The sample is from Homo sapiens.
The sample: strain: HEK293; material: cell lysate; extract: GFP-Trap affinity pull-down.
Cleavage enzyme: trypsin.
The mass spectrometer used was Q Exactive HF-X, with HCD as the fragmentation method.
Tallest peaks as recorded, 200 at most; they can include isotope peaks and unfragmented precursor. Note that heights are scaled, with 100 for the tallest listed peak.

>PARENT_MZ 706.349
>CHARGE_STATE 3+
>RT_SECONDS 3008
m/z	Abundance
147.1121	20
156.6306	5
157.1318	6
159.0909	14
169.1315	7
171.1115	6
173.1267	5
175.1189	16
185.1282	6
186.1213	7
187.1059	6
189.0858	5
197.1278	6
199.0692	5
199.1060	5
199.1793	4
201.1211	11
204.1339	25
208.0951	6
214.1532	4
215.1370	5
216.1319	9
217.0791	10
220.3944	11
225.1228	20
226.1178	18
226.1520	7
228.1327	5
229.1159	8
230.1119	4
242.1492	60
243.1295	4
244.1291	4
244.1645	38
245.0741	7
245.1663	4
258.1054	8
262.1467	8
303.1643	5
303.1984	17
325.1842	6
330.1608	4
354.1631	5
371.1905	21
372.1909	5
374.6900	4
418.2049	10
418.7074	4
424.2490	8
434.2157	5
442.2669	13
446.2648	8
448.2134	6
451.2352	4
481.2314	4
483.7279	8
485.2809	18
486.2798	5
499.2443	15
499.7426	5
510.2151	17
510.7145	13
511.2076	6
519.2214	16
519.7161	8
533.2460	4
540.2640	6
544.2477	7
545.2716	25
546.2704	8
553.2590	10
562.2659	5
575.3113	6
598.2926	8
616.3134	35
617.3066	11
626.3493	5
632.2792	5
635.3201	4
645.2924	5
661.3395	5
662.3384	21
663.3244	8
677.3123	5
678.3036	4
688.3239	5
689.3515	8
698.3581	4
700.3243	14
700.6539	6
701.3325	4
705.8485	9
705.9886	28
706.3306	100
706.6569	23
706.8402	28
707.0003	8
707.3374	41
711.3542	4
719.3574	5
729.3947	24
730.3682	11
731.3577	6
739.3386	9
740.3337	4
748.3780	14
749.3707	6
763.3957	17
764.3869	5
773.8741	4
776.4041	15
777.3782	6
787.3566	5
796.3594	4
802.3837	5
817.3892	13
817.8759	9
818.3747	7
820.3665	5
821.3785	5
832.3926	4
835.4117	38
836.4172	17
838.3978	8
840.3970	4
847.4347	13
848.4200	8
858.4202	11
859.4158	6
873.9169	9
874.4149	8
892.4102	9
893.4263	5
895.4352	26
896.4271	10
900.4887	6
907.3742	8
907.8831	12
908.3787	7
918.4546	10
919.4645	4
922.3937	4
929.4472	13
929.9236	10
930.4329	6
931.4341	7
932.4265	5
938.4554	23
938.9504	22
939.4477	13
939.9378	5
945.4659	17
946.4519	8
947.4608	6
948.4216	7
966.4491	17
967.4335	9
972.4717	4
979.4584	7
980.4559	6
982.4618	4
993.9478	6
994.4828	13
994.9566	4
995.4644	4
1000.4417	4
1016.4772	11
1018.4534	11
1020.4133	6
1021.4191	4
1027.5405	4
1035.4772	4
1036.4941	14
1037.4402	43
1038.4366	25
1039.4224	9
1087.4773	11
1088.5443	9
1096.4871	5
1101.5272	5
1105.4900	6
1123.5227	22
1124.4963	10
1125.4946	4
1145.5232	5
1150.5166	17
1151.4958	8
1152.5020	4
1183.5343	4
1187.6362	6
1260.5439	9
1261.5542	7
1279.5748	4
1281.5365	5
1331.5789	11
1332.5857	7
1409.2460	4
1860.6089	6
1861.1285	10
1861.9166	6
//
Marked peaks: [(147.1121, "y(1) +K"), (244.1645, "y(2) +P"), (442.2669, "y(4) +PT"), (545.2716, "y(5) +C"), (616.3134, "y(6) +A"), (729.3947, "y(7) +L"), (858.4202, "y(8) +E"), (945.4659, "y(9) +S"), (730.3682, "y(14)++"), (773.8741, "y(15)++ +S"), (817.3892, "y(16)++ +S"), (873.9169, "y(17)++ +L"), (938.4554, "y(18)++ +E"), (242.1492, "b(2) +LQ"), (371.1905, "b(3) +E"), (1101.5272, "b(10)"), (838.3978, "b(16)++"), (424.2490, "y(4)-H2O"), (598.2926, "y(6)-H2O"), (929.4472, "y(18)-H2O++"), (929.9236, "y(18)-NH3++"), (993.9478, "y(19)-NH3++"), (225.1228, "b(2)-NH3"), (354.1631, "b(3)-NH3"), (214.1532, "a(2)"), (303.1643, "int SSK"), (245.1663, "y(2) iso1"), (372.1909, "b(3) iso1"), (546.2704, "y(5) iso1"), (859.4158, "y(8) iso1"), (874.4149, "y(17)++ iso1"), (930.4329, "y(18)-NH3++ iso1"), (938.9504, "y(18)++ iso1"), (939.4477, "y(18)++ iso2")]
Assignment: LQELSSKADEASELACPTPK [90%]
Formula: C89H149N23O34S | Calculated mass: 2116.0358 Da | Matched intensity: 24% | Source protein: Fatty acid synthase (FASN, P49327) | Taxon: Homo sapiens